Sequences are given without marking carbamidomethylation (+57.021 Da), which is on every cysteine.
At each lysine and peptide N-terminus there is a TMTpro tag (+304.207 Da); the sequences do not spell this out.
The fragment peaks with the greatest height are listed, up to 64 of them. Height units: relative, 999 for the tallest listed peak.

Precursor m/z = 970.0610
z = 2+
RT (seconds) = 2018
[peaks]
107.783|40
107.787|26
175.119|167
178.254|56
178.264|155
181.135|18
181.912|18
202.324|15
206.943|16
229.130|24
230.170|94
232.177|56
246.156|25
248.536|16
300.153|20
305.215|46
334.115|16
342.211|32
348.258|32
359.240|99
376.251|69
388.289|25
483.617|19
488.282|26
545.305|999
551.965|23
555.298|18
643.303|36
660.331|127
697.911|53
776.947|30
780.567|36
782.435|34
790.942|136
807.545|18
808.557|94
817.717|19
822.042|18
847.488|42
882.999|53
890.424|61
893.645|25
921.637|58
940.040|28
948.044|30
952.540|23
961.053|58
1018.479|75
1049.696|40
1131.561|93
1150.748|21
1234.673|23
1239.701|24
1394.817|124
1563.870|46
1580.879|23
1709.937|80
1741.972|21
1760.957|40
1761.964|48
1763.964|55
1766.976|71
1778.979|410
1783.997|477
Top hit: AKLQTEN[Deamidated]GELAR
Probability: 99%
PTMs: deamidation on N7
Molecular formula: C71[13C]14H145N19[15N]4O27
Protein match: Myosin-6 (Myh6, Q02566)
Protein positions: 1280-1291
Organism: Mus musculus
Neutral mass: 1938.107 Da
Ion assignments: 545.305: y5 | 175.119: y1 | 790.942: b9++ | 660.331: y6 | 1394.817: b7 | 359.240: y3 | 808.557: b2 | 1131.561: y10 | 1018.479: y9 | 376.251: b1 | 890.424: y8 | 961.053: precursor-H2O++ | 921.637: b3 | 882.999: b11++ | 697.911: b7++ | 305.215: cleaved tag | 1563.870: y11 | 847.488: b10++ | 1049.696: b4 | 643.303: y6-NH3 | 782.435: y11++ | 342.211: y3-NH3 | 348.258: a1 | 488.282: y4 | 246.156: y2 | 893.645: a3 | 229.130: y2-NH3 | 1580.879: b9 | 1150.748: b5 | 300.153: int(GEL)

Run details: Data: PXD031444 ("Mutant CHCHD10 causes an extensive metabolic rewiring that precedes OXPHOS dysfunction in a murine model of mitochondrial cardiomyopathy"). The biological material was derived from Mus musculus. Sample details: material: heart. Enzymatic digestion was performed using trypsin. For these measurements the instrument was Orbitrap Fusion Lumos and fragmentation was done by HCD.